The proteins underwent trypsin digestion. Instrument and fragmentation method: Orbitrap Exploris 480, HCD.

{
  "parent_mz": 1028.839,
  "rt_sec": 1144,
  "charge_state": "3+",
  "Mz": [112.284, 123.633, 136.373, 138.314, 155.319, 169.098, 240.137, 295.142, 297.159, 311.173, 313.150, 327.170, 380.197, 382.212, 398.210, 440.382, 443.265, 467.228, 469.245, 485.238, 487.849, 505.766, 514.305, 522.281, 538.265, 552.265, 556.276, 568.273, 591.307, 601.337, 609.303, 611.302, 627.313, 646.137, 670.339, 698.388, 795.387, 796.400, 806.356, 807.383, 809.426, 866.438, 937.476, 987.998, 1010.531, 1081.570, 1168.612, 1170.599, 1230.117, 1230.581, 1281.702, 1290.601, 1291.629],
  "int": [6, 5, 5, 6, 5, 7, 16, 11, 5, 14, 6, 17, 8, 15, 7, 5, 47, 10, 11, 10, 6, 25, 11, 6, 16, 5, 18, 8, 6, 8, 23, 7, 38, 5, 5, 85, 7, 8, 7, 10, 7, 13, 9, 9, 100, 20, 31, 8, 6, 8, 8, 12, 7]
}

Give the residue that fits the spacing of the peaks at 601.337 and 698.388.
The two peaks differ by 97.051; this matches proline (P), residue mass 97.053.

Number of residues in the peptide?
Residue count: 35.

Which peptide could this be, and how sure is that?
AAPAASSAPAAASSPSYSGSNLSAPSQPSAPAGAK
ID confidence: 0.99

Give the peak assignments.
443.265 (y5); 514.305 (y6); 601.337 (y7); 698.388 (y8); 1010.531 (y11); 505.766 (y11^2); 1081.570 (y12); 1168.612 (y13); 1281.702 (y14); 240.137 (b3); 311.173 (b4); 382.212 (b5); 469.245 (b6); 556.276 (b7); 627.313 (b8); 866.438 (b11); 937.476 (b12); 809.426 (y9-NH3); 538.265 (b7-H2O); 609.303 (b8-H2O); 169.098 (AP internal); 297.159 (APAG internal); 327.170 (PAAS internal); 485.238 (PAASSA internal); 568.273 (PSQPSA internal)

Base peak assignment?
The ion observed at m/z 1010.531 is y11. It represents the last 11 residues (PSQPSAPAGAK), charge 1+.

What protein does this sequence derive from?
Uncharacterized protein (C3Y92_04460, A0A4P6HQ51, Solidesulfovibrio carbinolicus), residues 188 to 222.